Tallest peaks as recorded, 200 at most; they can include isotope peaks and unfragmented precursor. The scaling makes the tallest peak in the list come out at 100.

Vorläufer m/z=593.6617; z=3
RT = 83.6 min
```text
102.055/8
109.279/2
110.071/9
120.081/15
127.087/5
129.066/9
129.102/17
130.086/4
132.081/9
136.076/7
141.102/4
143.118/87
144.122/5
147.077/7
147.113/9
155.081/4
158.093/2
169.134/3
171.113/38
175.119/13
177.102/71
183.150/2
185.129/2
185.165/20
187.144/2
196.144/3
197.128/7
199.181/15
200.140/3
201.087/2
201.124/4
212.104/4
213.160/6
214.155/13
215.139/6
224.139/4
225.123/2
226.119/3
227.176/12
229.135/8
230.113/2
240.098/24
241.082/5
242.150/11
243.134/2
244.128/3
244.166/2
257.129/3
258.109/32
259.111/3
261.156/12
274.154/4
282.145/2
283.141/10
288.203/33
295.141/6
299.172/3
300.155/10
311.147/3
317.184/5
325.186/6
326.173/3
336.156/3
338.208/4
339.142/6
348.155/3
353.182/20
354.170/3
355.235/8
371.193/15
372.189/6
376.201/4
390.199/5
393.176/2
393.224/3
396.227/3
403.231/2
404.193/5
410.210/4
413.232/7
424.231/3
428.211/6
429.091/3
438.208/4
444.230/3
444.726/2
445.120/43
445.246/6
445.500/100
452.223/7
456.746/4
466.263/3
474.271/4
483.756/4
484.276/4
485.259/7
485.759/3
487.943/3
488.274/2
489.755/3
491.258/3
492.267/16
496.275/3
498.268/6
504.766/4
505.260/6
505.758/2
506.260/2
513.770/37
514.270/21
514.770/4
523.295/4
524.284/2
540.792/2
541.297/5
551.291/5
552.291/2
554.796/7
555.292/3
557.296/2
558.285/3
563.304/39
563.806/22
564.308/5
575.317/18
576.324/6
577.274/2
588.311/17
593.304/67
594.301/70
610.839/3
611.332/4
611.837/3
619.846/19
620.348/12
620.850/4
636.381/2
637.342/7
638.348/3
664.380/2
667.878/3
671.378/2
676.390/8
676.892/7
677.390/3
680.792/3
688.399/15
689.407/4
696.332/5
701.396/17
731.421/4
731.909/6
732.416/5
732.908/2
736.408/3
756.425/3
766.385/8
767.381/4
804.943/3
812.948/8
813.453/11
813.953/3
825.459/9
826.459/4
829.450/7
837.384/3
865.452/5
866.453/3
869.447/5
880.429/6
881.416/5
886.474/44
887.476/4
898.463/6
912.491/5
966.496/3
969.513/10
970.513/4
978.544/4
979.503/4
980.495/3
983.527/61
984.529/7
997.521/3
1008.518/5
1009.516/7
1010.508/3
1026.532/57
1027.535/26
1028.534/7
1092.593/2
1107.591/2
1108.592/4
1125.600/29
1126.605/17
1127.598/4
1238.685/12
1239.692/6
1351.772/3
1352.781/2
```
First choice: GLEQLLVGGSHLK(cam)ENK
Posterior probability: 0.90
Modifications: carbamidomethylation on K13 | Formula: C77H131N23O25 | Precursor mass error: -3.0 ppm | Share of listed intensity explained: 41% | Bonds covered: 14 of 15 | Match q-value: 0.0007 | Protein: Collagen alpha-1(VI) chain (COL6A1, P12109) | Location: 136-151 | Neutral mass: 1777.963 Da | Stretches of unproven order: G1-L2
Fragment annotation:
mz,ion
102.055,immonium E
110.071,immonium H
129.102,y1-H2O
130.086,y1-NH3
143.118,a2
144.122,a2 iso1
147.113,y1
171.113,b2
244.128,y2-NH3
261.156,y2
282.145,b3-H2O
300.155,b3
339.142,internal GGSH
353.182,internal LEQ-H2O
355.235,internal QLL
371.193,internal LEQ
372.189,y3-H2O
390.199,y3
413.232,y6++
428.211,b4
456.746,y7++
484.276,internal LEQL
485.259,y8++
485.759,y8++ iso1
504.766,y9-H2O++
505.260,y9-NH3++
505.758,y9-NH3++ iso1
506.260,y9-NH3++ iso2
513.770,y9++
514.270,y9++ iso1
514.770,y9++ iso2
523.295,internal SHLK(cam)
541.297,b5
554.796,y10-NH3++
558.285,y4-NH3
563.304,y10++
563.806,y10++ iso1
564.308,y10++ iso2
575.317,y4
576.324,y4 iso1
610.839,y11-H2O++
611.332,y11-NH3++
611.837,y11-NH3++ iso1
619.846,y11++
620.348,y11++ iso1
620.850,y11++ iso2
667.878,y12-NH3++
671.378,y5-NH3
676.390,y12++
676.892,y12++ iso1
677.390,y12++ iso2
688.399,y5
689.407,y5 iso1
731.909,y13-NH3++
732.416,y13-NH3++ iso1
804.943,y14++
825.459,y6
826.459,y6 iso1
912.491,y7
969.513,y8
970.513,y8 iso1
1008.518,y9-H2O
1026.532,y9
1027.535,y9 iso1
1028.534,y9 iso2
1107.591,y10-H2O
1125.600,y10
1126.605,y10 iso1
1238.685,y11
1239.692,y11 iso1
1351.772,y12
1352.781,y12 iso1

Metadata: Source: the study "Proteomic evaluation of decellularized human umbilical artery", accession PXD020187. Source species: Homo sapiens. Experimental condition: material: umbilical artery; treatment: native (not decellularized). For digestion, trypsin was used. Precursors were fragmented using HCD; instrument: LTQ.